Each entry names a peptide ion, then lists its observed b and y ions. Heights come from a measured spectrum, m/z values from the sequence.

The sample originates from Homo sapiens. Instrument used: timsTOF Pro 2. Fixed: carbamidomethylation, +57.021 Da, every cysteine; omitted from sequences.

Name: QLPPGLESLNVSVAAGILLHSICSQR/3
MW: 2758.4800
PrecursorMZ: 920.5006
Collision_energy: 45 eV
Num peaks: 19
242.150 67 b2
339.203 59 b3
550.240 36 y4
606.361 54 b6
642.348 95 y11++
663.324 26 y5
677.867 83 y12++
750.356 49 y6
806.435 79 y15++
887.415 38 y7
912.991 86 y17++
1000.499 7 y8
1005.573 44 b20++
1013.049 40 y19++
1134.112 59 y21++
1211.150 100 y23++
1259.676 75 y24++
1283.689 49 y11
1334.731 21 b13

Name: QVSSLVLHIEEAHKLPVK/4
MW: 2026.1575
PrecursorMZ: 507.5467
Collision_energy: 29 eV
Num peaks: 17
246.181 49 y2
315.166 96 b3
343.234 60 y3
456.318 64 y4
461.279 78 y8++
489.293 7 b9++
582.343 89 y10++
584.413 47 y5
650.872 100 y11++
707.414 82 y12++
721.472 31 y6
756.948 32 y13++
792.509 36 y7
813.490 69 y14++
857.007 90 y15++
1050.594 44 y9
1163.678 7 y10

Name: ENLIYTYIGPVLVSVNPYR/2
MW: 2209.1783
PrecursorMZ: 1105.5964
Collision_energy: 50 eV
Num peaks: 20
357.177 67 b3
435.235 28 y3
470.261 31 b4
549.278 43 y4
633.324 82 b5
648.346 32 y5
734.372 32 b6
735.378 100 y6
834.447 55 y7
897.435 57 b7
947.531 5 y8
1010.519 24 b8
1067.541 31 b9
1143.652 16 y10
1200.674 57 y11
1313.758 40 y12
1376.746 28 b12
1475.814 31 b13
1476.821 49 y13
1577.869 21 y14

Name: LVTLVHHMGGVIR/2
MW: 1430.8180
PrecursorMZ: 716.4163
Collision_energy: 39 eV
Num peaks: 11
387.271 79 y3
427.292 50 b4
526.360 80 b5
632.355 48 y6
663.419 60 b6
769.414 56 y7
800.478 63 b7
906.473 17 y8
931.518 55 b8
1005.541 100 y9
1257.714 73 b12

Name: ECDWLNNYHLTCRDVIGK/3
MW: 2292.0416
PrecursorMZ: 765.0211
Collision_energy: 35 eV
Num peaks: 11
317.218 74 y3
474.750 89 y8++
673.285 92 b10++
681.353 84 y11++
723.809 69 b11++
803.824 100 b12++
932.357 68 b7
948.493 47 y8
1045.465 36 b16++
1073.975 54 b17++
1232.479 34 b9

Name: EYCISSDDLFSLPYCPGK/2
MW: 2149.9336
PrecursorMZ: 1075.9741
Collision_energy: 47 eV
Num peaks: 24
301.187 60 y3
453.144 73 b3
461.218 62 y4
566.228 31 b4
624.281 32 y5
653.260 100 b5
721.334 68 y6
740.292 15 b6
834.418 60 y7
855.319 63 b7
921.450 57 y8
970.346 49 b8
1068.518 54 y9
1083.430 66 b9
1181.602 54 y10
1230.498 39 b10
1296.629 44 y11
1317.530 64 b11
1411.656 21 y12
1430.614 16 b12
1498.688 16 y13
1527.667 56 b13
1585.720 15 y14
1698.804 28 y15

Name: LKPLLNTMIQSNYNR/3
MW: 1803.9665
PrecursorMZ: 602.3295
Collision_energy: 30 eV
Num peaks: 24
339.239 11 b3
340.229 23 b6++
390.753 56 b7++
391.183 23 y6++
447.725 18 y7++
452.225 4 y3
456.273 20 b8++
513.245 29 y8++
565.407 17 b5
566.268 28 y4
576.844 18 b10++
653.300 52 y5
677.382 7 b12++
780.498 20 b7
781.359 100 y6
782.401 18 y13++
894.443 20 y7
911.538 33 b8
1024.622 13 b9
1025.483 7 y8
1126.531 17 y9
1152.681 11 b10
1240.574 7 y10
1516.819 2 b13

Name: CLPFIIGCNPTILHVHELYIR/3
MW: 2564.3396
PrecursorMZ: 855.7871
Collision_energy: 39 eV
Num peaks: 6
590.335 100 y9++
631.327 98 b5
911.475 11 y15++
968.017 65 y16++
1024.559 44 y17++
1146.620 80 y19++

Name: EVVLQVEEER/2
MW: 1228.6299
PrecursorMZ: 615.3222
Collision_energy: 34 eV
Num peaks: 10
229.118 90 b2
304.162 95 y2
328.187 100 b3
433.204 87 y3
562.247 78 y4
569.329 93 b5
661.315 85 y5
789.374 43 y6
902.458 87 y7
1001.526 82 y8

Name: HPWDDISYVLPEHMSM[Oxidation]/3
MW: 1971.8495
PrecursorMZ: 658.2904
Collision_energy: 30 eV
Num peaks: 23
235.119 46 b2
253.085 42 y2
374.144 31 y6++
430.686 3 y7++
480.220 19 y8++
507.719 49 b8++
521.185 25 y4
536.225 38 b4
557.254 57 b9++
613.796 21 b10++
650.227 22 y5
651.252 34 b5
747.280 100 y6
764.336 33 b6
795.373 3 b13++
851.368 22 b7
860.364 37 y7
860.893 24 b14++
959.432 29 y8
1014.432 30 b8
1113.500 38 b9
1209.528 25 y10
1226.584 24 b10